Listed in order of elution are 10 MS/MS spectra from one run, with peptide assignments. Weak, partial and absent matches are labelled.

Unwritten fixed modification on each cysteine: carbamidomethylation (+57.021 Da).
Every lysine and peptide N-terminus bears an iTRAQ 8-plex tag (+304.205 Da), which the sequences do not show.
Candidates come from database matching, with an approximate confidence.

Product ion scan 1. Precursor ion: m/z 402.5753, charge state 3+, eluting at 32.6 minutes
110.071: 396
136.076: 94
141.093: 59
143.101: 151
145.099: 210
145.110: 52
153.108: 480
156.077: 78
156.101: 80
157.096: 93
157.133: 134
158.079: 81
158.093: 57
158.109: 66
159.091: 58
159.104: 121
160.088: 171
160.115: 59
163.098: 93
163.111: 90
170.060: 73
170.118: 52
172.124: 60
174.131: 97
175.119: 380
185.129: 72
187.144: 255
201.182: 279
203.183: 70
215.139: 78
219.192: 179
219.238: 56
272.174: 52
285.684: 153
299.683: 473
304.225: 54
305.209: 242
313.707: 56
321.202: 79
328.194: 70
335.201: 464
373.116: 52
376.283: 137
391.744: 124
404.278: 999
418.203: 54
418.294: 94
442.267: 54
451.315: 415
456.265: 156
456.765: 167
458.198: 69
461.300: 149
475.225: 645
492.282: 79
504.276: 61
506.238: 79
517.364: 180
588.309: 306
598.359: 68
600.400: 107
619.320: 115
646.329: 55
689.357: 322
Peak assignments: y1-NH3 at 158.093 | y1 at 175.119 | cleaved tag at 305.209 | a1 at 376.283 | b1 at 404.278 | y3 at 418.203 | y4-NH3 at 458.198 | y4 at 475.225 | b2 at 517.364 | y5 at 588.309 | b3-H2O at 600.400 | y6 at 689.357
Sequence: VITIGNER
Match confidence: very strong
Modified residues: only the fixed ones
Mass error: -3.5 ppm
Bond coverage: 6 of 7

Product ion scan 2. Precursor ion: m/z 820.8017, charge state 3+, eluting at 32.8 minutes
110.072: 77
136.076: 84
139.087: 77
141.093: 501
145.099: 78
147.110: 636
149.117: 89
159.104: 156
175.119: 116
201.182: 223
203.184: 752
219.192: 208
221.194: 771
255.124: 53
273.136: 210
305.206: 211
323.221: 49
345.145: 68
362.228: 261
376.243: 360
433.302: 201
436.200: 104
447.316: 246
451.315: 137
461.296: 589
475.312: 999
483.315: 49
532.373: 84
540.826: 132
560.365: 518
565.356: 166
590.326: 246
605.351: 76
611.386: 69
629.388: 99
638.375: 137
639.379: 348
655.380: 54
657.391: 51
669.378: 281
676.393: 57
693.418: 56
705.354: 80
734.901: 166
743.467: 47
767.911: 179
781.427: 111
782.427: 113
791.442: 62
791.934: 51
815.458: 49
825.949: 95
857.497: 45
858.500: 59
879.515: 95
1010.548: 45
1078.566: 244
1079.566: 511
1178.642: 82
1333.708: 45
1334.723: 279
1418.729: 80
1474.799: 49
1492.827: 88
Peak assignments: y1 at 451.315 | b3++ at 483.315 | b4++ at 540.826 | y2 at 565.356 | b5++ at 605.351 | b6++ at 669.378 | y3-NH3 at 676.393 | y3 at 693.418 | b7++ at 734.901 | b8-H2O++ at 782.427 | b8++ at 791.442 | b9-H2O++ at 825.949 | y5 at 879.515
Sequence: KEVDEQMLSVQNK
Match confidence: strong
Modified residues: only the fixed ones
Mass error: +0.4 ppm
Bond coverage: 9 of 12

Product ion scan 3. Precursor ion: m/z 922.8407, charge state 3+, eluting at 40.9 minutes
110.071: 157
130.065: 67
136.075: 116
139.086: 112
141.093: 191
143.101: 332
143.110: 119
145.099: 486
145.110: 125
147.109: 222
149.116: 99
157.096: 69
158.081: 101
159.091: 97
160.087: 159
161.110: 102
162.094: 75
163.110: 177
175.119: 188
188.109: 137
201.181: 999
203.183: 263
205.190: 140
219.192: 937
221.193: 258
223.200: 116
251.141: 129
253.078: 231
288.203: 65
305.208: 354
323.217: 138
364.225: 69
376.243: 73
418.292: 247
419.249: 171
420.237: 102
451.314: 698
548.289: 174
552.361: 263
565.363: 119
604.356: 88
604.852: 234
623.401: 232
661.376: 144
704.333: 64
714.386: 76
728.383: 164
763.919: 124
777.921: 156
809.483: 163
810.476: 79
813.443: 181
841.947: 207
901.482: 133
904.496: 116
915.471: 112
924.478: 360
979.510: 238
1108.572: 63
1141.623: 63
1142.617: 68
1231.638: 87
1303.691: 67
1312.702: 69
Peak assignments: Imm-W at 159.091 | cleaved tag at 305.208 | b1 at 419.249 | y1 at 451.314 | b2 at 548.289 | y2 at 552.361 | b5++ at 604.852 | y3 at 623.401 | b3 at 661.376 | b7++ at 728.383 | b8++ at 777.921 | y4 at 809.483 | b9++ at 813.443 | b10++ at 841.947 | b11++ at 915.471 | b12++ at 979.510 | y7 at 1141.623 | y7 13C at 1142.617
Sequence: NEIKDSCVAGFQWATK
Match confidence: very strong
Modified residues: only the fixed ones
Mass error: +2.3 ppm
Bond coverage: 13 of 15

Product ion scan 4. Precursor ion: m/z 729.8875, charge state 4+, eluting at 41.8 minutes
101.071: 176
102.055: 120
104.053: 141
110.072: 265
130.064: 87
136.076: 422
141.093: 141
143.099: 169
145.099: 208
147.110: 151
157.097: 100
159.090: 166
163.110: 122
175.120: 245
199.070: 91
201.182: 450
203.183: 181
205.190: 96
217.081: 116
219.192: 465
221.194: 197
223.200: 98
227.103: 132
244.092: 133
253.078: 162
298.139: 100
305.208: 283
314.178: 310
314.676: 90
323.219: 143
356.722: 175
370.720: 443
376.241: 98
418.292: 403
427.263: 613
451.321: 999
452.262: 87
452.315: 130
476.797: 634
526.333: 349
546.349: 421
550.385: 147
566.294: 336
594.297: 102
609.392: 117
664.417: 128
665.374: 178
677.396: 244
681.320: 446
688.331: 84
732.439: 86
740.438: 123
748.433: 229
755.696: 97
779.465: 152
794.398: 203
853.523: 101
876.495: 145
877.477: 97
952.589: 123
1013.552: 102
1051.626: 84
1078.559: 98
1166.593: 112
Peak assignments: Imm-Q at 101.071 | Imm-E at 102.055 | Imm-H at 110.072 | Imm-Y at 136.076 | b4++ at 314.178 | b5++ at 370.720 | b6++ at 427.263 | y1 at 451.321 | b7++ at 476.797 | b8++ at 526.333 | y2 at 550.385 | y3 at 664.417 | b10++ at 665.374 | b5 at 740.438 | y4 at 779.465 | y11++ at 794.398 | b6 at 853.523 | b7 at 952.589 | y6 at 1013.552
Sequence: GAHGIIVVYDTTDQESFN(deam)NVK
Match confidence: moderate
Also possible: GAHGIIVVYDTTDQESFNN(deam)VK (very weak)
The peaks do not settle the modification site.

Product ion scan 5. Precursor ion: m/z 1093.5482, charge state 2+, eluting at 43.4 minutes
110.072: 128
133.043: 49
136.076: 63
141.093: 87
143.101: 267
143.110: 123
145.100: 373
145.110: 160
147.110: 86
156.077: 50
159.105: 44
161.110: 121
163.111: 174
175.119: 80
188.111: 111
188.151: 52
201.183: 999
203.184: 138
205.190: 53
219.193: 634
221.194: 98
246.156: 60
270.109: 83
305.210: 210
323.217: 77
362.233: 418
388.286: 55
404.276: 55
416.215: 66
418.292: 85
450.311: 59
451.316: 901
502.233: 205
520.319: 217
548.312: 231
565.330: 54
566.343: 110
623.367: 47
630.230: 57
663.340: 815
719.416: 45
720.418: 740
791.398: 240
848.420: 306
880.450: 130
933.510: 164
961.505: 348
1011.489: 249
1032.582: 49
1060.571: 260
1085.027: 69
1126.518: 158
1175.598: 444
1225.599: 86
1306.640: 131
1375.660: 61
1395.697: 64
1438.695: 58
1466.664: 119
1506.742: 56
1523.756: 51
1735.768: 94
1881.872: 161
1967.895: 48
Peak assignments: Imm-C(cam) at 133.043 | cleaved tag at 305.210 | b1 at 362.233 | y1 at 451.316 | a2 at 520.319 | b2 at 548.312 | b3 at 663.340 | b4 at 791.398 | b5 at 848.420 | a6 at 933.510 | b6 at 961.505 | parent-NH3++ at 1085.027 | y8 at 1225.599 | y10 at 1395.697 | b10 at 1438.695 | y11-NH3 at 1506.742 | y11 at 1523.756 | b13 at 1735.768
Sequence: GWDQGLIGM(ox)CE(-h2o)GEK
Match confidence: weak
Also possible: GWDQGLIGM(ox)CEGE(-h2o)K (weak)
The peaks do not settle the modification site.

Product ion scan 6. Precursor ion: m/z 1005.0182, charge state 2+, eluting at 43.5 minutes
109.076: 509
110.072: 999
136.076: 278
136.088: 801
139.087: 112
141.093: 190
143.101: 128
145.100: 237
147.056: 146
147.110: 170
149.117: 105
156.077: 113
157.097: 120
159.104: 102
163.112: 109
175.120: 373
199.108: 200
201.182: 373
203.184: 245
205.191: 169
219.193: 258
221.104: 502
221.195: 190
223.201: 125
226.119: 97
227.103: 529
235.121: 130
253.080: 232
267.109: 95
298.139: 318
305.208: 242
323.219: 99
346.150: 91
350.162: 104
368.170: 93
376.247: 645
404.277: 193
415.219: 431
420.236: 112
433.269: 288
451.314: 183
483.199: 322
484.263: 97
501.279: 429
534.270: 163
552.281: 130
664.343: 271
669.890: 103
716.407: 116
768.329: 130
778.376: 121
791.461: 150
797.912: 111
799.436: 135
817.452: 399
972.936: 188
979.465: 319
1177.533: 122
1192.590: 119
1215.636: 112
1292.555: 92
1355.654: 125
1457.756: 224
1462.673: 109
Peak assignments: Imm-H at 110.072 | internal PEA at 298.139 | b1 at 376.247 | y4 at 415.219 | b2 at 433.269 | y5-H2O at 534.270 | y5 at 552.281 | b4 at 716.407 | b12++ at 797.912 | b5-H2O at 799.436 | b5 at 817.452 | y11 at 1192.590 | b9 at 1215.636 | b11 at 1457.756
Sequence: AGPWTPEATIEHPEAV
Match confidence: moderate

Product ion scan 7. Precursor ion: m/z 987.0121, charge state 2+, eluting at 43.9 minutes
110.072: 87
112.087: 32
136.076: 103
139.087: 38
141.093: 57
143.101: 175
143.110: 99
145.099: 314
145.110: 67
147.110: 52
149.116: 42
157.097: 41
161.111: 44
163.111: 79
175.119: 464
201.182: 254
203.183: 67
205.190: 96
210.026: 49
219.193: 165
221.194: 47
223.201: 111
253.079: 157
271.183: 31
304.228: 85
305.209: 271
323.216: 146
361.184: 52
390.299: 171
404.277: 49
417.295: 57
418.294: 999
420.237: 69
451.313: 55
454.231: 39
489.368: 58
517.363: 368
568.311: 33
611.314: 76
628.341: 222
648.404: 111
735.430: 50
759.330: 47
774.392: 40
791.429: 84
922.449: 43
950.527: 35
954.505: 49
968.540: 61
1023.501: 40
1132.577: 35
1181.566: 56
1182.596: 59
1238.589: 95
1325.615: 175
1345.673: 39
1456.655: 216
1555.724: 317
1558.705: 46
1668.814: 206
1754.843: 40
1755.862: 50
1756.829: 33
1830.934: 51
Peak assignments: Imm-R-NH3 at 112.087 | Imm-Y at 136.076 | y1 at 175.119 | y3 at 361.184 | a1 at 390.299 | b1 at 418.294 | internal PGIAD at 454.231 | a2 at 489.368 | b2 at 517.363 | y6-NH3 at 611.314 | y6 at 628.341 | b3 at 648.404 | b4 at 735.430 | y7-NH3 at 774.392 | y8 at 922.449 | b7 at 950.527 | y9 at 1023.501 | y11 at 1181.566 | b9 at 1182.596 | y12 at 1238.589 | y13 at 1325.615 | b10 at 1345.673 | y14 at 1456.655 | y15 at 1555.724
Sequence: IVMSGGTTMYPGIADR
Match confidence: very strong
Modified residues: only the fixed ones
Mass error: +1.6 ppm
Bond coverage: 11 of 15

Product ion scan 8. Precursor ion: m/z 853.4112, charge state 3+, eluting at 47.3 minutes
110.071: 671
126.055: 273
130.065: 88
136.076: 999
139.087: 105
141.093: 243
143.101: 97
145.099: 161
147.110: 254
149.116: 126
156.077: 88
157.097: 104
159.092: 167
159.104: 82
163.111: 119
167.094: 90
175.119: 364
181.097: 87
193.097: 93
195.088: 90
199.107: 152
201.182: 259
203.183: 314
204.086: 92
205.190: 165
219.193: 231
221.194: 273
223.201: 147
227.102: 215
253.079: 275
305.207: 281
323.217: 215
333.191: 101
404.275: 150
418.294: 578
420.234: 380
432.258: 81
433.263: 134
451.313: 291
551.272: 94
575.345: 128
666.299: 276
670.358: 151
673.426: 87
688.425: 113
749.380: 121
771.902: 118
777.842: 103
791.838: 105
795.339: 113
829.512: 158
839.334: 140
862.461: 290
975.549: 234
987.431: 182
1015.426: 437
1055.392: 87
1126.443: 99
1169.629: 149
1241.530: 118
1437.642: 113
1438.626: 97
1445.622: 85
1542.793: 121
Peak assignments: Imm-Y at 136.076 | y1 at 175.119 | b1 at 418.294 | b4 at 673.426 | b6 at 829.512 | y7 at 839.334 | y9 at 1055.392 | y10 at 1126.443 | y13 at 1437.642
Sequence: IPSAVGYQPTLATDMGSMQ(deam)ER via the M+1 peak
Match confidence: very weak
Also possible: IPSAVGYQ(deam)PTLATDMGSMQ(deam)ER (very weak)
A deamidated peptide is hard to tell from a heavier isotope of the unmodified one.

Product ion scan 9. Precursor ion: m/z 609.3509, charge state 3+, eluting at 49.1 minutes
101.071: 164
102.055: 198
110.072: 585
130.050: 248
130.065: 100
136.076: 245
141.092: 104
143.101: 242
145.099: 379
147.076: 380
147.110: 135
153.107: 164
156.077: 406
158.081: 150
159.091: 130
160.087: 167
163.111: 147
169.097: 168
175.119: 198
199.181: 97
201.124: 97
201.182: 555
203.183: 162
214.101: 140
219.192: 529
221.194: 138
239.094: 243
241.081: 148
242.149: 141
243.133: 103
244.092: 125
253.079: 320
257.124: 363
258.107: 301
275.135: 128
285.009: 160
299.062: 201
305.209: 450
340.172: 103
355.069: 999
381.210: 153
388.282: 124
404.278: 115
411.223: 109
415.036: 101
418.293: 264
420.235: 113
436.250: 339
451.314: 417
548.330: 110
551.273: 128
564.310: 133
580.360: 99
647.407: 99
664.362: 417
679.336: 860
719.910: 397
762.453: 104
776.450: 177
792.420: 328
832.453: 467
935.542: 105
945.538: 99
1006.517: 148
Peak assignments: Imm-Q at 101.071 | y1-NH3 at 130.050 | y1 at 147.076 | y2-H2O at 257.124 | y2-NH3 at 258.107 | y2 at 275.135 | b1 at 436.250 | b2 at 564.310 | b3 at 679.336 | b7++ at 719.910 | b8++ at 776.450 | b4 at 792.420 | y5 at 935.542 | b6 at 1006.517
Sequence: MQDLVDKLQQ
Match confidence: very strong
Modified residues: only the fixed ones
Mass error: +4.4 ppm
Bond coverage: 9 of 9

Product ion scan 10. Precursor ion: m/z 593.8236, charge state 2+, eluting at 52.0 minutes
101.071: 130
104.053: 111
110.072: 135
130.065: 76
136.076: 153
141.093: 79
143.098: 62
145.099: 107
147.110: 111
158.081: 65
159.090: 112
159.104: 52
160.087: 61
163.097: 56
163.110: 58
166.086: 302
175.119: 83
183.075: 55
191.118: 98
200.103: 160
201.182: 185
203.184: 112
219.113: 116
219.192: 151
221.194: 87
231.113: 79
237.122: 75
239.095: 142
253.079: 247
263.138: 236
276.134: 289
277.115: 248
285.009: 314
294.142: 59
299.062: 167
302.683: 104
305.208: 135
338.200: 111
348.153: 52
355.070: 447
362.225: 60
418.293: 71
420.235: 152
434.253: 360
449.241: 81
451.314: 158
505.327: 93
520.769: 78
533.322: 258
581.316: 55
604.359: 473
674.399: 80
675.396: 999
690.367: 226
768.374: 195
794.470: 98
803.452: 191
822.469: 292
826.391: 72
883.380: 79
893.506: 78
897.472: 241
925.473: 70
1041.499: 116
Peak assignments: Imm-Q at 101.071 | y1 at 166.086 | y2-H2O at 276.134 | y2-NH3 at 277.115 | y2 at 294.142 | y3-NH3 at 348.153 | b1 at 434.253 | a2 at 505.327 | b2 at 533.322 | b3 at 604.359 | b4 at 675.396 | a5 at 794.470 | b5 at 822.469 | b6 at 893.506
Sequence: EVAAFAQF
Match confidence: very strong
Modified residues: only the fixed ones
Mass error: -0.9 ppm
Bond coverage: 7 of 7

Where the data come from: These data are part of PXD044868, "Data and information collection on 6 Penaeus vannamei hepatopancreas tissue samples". The sample originates from Penaeus vannamei. Sample conditions: material: hepatopancreas; treatment: white spot syndrome virus infection; time: 12 h post infection. The protein sample was treated with trypsin for digestion. Instrument for these spectra: Q Exactive HF.